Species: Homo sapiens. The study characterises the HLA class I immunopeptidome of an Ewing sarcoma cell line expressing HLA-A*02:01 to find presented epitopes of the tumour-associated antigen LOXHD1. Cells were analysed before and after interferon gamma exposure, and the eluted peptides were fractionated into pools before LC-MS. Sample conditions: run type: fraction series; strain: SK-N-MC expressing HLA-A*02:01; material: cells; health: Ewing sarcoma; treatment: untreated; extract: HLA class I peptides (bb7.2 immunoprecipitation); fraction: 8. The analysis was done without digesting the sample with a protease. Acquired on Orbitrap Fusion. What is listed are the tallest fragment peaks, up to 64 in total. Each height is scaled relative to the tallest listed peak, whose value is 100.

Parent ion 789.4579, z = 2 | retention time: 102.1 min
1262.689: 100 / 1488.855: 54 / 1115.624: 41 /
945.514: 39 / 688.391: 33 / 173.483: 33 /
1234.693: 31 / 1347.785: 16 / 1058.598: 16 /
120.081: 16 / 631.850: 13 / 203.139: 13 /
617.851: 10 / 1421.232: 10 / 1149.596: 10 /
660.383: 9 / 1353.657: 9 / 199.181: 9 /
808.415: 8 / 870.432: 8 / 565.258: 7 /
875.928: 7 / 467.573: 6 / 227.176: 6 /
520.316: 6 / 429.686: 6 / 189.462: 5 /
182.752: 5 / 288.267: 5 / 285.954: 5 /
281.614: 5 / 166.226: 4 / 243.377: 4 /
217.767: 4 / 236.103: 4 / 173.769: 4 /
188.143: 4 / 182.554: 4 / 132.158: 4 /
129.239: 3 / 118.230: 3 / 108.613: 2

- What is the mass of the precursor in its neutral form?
  In daltons, 1576.901, from (m/z − 1.00728) × 2.

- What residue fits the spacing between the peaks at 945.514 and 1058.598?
  The distance between the peaks is 113.084, which fits the residue mass of leucine or isoleucine (L/I), 113.084.

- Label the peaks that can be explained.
  y2 +LA: 203.139
y5 +GFI: 520.316
b2 +IL: 227.176
b5 +YNR: 660.383
b8 +IGD: 945.514
b9 +I: 1058.598
b10 +G: 1115.624
b11 +F: 1262.689
b11^2: 631.850
b12^2 +I: 688.391
b13 +L: 1488.855
a2: 199.181
a11: 1234.693
imm. F: 120.081

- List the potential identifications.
  ILYNRIGDIGFILA
Match confidence: secure

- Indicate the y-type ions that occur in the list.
  y2 and y5.

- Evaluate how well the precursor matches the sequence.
  Calculated m/z: 789.4561; error: +2.2 ppm.

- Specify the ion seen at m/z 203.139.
  The peak at m/z 203.139 is y2: the last 2 residues (LA), charge 1+.